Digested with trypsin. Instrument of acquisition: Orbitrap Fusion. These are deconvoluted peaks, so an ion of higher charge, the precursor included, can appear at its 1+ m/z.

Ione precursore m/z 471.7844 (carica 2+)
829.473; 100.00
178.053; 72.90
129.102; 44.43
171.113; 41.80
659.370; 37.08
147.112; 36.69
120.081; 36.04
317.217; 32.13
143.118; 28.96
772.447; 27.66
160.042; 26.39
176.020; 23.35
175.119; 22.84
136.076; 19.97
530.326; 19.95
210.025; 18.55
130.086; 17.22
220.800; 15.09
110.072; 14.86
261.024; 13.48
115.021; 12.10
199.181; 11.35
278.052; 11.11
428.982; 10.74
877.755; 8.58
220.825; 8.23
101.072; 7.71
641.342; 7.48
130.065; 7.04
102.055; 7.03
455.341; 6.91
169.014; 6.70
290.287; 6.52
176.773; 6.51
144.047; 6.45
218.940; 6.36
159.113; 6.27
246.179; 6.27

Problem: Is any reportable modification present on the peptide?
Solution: No, none to report.

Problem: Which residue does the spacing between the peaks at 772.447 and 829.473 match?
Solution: Delta = 57.026; match: glycine (G) (residue mass 57.021).

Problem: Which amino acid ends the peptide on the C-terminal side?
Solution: Lysine [K].

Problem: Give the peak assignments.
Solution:
147.112 → y1+
317.217 → y3+
530.326 → y5+
659.370 → y6+
772.447 → y7+
829.473 → y8+
171.113 → b2+
129.102 → y1-H2O+
130.086 → y1-NH3+
143.118 → a2+
102.055 → imm. E

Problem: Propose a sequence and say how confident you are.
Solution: LGLENVGIK (confident)

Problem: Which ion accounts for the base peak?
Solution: m/z: 829.473 | Ion: y8+ | Description: the last 8 residues (GLENVGIK), charge 1+

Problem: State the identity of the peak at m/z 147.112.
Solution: The ion y1+ accounts for m/z 147.112: the last residue (K), charge 1+.

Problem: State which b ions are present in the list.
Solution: b2.